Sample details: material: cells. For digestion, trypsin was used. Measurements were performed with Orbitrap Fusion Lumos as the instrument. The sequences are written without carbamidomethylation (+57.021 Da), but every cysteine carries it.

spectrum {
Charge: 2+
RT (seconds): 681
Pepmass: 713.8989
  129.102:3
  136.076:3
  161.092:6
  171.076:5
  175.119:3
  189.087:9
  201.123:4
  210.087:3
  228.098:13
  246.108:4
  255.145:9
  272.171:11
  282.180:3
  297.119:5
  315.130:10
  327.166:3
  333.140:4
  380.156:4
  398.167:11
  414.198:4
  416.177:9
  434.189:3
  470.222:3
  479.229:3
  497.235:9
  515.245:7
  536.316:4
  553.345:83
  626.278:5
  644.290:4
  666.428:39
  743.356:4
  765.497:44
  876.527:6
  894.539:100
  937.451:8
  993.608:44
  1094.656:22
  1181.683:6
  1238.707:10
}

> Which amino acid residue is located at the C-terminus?
Arginine, R.

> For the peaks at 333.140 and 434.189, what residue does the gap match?
The match is threonine (T): gap 101.049, residue mass 101.048.

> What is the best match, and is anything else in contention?
TSGSTVEVIPALPR
Assignment confidence: 0.99
Lower-ranked matches: none found

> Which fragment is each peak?
175.119 y1+
272.171 y2+
553.345 y5+
666.428 y6+
765.497 y7+
894.539 y8+
993.608 y9+
1094.656 y10+
1181.683 y11+
1238.707 y12+
189.087 b2+
246.108 b3+
333.140 b4+
434.189 b5+
255.145 y2-NH3+
536.316 y5-NH3+
876.527 y8-H2O+
171.076 b2-H2O+
228.098 b3-H2O+
315.130 b4-H2O+
416.177 b5-H2O+
515.245 b6-H2O+
644.290 b7-H2O+
743.356 b8-H2O+
161.092 a2+
201.123 int. TV
282.180 int. IPA

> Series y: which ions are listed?
y1, y2, y5, y6, y7, y8, y9, y10, y11 and y12.

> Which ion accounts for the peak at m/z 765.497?
The ion observed at m/z 765.497 is y7+. It represents the last 7 residues (VIPALPR), charge 1+.

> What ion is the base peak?
What appears at m/z 894.539 is y8+, namely the last 8 residues (EVIPALPR), charge 1+.

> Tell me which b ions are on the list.
b2, b3, b4 and b5.